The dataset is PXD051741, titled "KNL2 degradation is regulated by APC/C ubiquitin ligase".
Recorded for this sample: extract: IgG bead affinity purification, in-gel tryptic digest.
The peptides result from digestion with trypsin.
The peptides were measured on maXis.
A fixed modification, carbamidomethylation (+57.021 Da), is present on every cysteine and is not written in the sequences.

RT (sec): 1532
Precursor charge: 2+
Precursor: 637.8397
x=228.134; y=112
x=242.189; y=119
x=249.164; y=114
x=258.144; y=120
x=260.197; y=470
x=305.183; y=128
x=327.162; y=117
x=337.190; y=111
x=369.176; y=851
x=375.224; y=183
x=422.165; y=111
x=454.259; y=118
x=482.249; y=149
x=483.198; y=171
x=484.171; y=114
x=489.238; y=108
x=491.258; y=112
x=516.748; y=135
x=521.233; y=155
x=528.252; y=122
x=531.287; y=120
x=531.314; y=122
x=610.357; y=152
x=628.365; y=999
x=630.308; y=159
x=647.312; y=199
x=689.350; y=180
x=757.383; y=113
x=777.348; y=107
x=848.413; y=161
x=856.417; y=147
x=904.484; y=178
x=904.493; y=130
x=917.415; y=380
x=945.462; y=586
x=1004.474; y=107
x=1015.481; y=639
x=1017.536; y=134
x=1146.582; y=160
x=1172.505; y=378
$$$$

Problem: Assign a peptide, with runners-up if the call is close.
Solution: KENFQPGVDIK
Match confidence: 0.99

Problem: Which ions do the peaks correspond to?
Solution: y6 628.37, internal PGVD 369.18, b9 1015.48, y2 260.20, b5 647.31, y3 375.22, y10 1146.58, y6-H2O 610.36, y9 1017.54, y5 531.31, b2 258.14